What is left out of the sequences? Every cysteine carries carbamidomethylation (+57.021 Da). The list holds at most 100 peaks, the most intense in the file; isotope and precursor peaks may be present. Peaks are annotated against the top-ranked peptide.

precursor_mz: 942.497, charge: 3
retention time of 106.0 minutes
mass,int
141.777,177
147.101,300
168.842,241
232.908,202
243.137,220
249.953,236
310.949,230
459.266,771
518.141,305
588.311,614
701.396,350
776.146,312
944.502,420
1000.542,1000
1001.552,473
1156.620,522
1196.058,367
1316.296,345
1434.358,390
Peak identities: 459.266 (y4); 588.311 (y5); 701.396 (y6); 1000.542 (y9); 1001.552 (y9 13C); 1156.620 (y11)
Putative IDs: {"ALGQLLNTPLFEDDAAGVGELIEAVNR": 0.60}

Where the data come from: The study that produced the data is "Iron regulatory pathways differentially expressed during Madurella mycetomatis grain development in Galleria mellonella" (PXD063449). Taxon: Madurella mycetomatis. Conditions of this sample: strain: MM55; material: mycelia; treatment: iron limitation; time: 7 days; medium: iron-deplete yeast nitrogen base with glucose and glutamine, pH 6.5; extract: SDS lysate, FASP tryptic digest. The peptides come from proteins digested with trypsin. The instrument was Q Exactive, and the fragmentation method was HCD.